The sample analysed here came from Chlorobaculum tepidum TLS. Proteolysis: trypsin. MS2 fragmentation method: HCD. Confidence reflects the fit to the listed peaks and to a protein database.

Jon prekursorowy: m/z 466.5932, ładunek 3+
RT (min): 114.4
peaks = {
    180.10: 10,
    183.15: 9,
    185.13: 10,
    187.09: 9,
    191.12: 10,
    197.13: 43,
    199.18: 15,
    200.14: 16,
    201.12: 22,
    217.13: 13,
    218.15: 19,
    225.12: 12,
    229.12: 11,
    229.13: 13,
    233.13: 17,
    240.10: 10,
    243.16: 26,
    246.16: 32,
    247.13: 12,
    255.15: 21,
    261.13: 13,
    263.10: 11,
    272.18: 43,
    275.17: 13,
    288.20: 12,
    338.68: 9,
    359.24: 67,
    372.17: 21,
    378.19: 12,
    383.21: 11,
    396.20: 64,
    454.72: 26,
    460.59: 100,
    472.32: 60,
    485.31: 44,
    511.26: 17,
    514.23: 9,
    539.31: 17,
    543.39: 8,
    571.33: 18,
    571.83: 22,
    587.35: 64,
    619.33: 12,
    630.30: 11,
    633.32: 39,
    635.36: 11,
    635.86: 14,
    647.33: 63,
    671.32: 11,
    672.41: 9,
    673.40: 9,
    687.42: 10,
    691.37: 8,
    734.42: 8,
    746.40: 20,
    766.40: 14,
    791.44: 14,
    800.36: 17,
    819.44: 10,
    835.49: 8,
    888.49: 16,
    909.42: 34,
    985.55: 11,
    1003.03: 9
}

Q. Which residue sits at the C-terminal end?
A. Arginine, i.e. R.

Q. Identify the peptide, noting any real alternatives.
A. QQRPPGFDLLAR
Match confidence: near certain, 99%

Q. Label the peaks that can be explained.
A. 185.13 = int. LA, 201.12 = int. DL-CO, 229.12 = int. DL, 229.13 = a2, 240.10 = b2-NH3, 246.16 = y2, 247.13 = b4-NH3++, 263.10 = int. FD, 359.24 = y3, 396.20 = b3-NH3, 454.72 = b8-H2O++, 460.59 = p-H2O+++, 472.32 = y4, 511.26 = b9-H2O++, 514.23 = int. PPGFD, 571.33 = y10++, 571.83 = y10++ M+1, 587.35 = y5, 635.36 = y11++, 635.86 = y11++ M+1, 647.33 = b6-NH3, 734.42 = y6, 791.44 = y7, 888.49 = y8, 909.42 = b8-NH3, 985.55 = y9